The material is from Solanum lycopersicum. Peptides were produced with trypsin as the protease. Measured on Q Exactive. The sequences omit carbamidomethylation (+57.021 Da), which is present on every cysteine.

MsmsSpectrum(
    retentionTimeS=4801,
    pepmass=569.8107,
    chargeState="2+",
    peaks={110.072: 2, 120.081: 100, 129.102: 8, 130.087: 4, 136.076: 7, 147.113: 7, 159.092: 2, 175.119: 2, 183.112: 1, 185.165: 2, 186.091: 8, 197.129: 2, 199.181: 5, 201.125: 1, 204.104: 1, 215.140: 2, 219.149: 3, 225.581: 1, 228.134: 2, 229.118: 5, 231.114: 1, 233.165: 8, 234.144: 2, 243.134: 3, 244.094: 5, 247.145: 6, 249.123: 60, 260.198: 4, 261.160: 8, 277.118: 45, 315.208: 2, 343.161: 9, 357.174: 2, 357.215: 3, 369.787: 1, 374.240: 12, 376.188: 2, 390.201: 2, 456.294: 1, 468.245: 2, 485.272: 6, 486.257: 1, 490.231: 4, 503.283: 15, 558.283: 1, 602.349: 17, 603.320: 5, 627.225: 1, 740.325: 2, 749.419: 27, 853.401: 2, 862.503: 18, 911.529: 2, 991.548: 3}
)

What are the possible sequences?
#1 FEIFVENLK 0.99

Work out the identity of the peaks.
  120.081 imm F
  129.102 y1-H2O+
  130.087 y1-NH3+
  147.113 y1+
  201.125 VE-CO internal
  215.140 EI-CO internal
  219.149 FV-CO internal
  228.134 NL internal
  229.118 VE internal
  233.165 IF-CO internal
  243.134 EI internal
  244.094 EN internal
  247.145 FV internal
  249.123 a2+
  260.198 y2+
  261.160 IF internal
  277.118 b2+
  343.161 VEN internal
  357.215 y3-NH3+
  374.240 y3+
  376.188 FVE internal
  390.201 b3+
  485.272 y4-H2O+
  486.257 y4-NH3+
  490.231 FVEN internal
  503.283 y4+
  602.349 y5+
  749.419 y6+
  862.503 y7+
  991.548 y8+

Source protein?
Cysteine proteinase 3 (LOC101252200, A0A3Q7H8G2), residues 78 to 86.

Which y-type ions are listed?
y1, y2, y3, y4, y5, y6, y7 and y8.

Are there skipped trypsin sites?
No site was missed.